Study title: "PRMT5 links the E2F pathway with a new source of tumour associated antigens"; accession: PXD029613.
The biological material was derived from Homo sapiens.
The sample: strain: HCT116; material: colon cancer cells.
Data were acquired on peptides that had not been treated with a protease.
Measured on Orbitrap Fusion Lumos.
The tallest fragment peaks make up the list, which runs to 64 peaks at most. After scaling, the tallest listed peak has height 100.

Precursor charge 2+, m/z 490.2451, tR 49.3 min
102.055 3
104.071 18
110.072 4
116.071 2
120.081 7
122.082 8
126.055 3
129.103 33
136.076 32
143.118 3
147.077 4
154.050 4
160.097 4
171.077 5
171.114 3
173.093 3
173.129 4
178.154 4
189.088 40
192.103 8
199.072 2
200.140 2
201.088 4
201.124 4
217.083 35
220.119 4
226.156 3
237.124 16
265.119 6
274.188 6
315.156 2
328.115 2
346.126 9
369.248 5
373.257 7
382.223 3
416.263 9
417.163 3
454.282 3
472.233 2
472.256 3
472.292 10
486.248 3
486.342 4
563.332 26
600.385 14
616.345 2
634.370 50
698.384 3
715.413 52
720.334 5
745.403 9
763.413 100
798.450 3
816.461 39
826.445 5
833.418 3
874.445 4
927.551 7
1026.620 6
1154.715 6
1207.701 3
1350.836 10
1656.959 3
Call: SEEARFQL
Probability: 80%
Could also be: SEEAFRQL (confidence 15%)
Observed mass: 978.476 Da
Ions assigned under the best match:
763.41,y6+
634.37,y5+
189.09,a2+
217.08,b2+
563.33,y4+
346.13,b3+
745.40,y6-H2O+
120.08,imm. F
720.33,b6+
201.09,EA internal
874.45,y7-H2O+
102.06,imm. E
173.09,EA-CO internal
417.16,b4+
328.12,b3-H2O+
199.07,b2-H2O+